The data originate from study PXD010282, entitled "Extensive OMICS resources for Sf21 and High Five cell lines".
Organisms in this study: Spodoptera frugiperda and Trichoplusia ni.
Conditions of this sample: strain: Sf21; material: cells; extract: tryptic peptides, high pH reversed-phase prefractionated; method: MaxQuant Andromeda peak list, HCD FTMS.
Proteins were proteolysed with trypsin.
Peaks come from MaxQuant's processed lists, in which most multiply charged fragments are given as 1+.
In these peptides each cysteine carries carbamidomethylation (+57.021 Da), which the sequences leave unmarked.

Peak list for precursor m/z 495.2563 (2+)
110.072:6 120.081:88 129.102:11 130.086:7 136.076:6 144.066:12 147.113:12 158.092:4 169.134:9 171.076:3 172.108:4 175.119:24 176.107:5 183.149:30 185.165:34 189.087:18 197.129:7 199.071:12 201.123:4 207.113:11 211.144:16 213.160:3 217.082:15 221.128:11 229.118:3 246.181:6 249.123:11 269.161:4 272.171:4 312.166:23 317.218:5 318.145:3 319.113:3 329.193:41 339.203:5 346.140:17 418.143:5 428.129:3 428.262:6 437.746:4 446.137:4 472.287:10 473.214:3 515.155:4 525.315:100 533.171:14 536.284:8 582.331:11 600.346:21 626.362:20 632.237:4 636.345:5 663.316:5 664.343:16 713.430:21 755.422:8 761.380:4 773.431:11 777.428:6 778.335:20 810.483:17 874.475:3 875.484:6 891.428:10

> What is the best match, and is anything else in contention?
DTFTPVPGR
Match probability: 0.99

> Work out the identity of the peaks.
- Imm-F, 120.081
- y1-NH3, 158.092
- int PV-CO, 169.134
- y1, 175.119
- a2, 189.087
- int PV, 197.129
- b2-H2O, 199.071
- b2, 217.082
- int TF-CO, 221.128
- int TF, 249.123
- y3-NH3, 312.166
- y3, 329.193
- b3-H2O, 346.140
- y4, 428.262
- y8^2+, 437.746
- y5, 525.315
- y6, 626.362
- y7-H2O, 755.422
- y7, 773.431
- y8, 874.475

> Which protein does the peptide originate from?
Protein 4.1 homolog isoform X1 (LOC118277426, A0A9R0DGM8, Spodoptera frugiperda), residues 1689 to 1697 (not unique: other genes encoding it, 1).

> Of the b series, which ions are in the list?
b2.

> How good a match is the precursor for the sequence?
Calc. m/z 495.2562, error +0.3 ppm.

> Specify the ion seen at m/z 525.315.
The ion y5 accounts for m/z 525.315: the last 5 residues (PVPGR), charge 1+.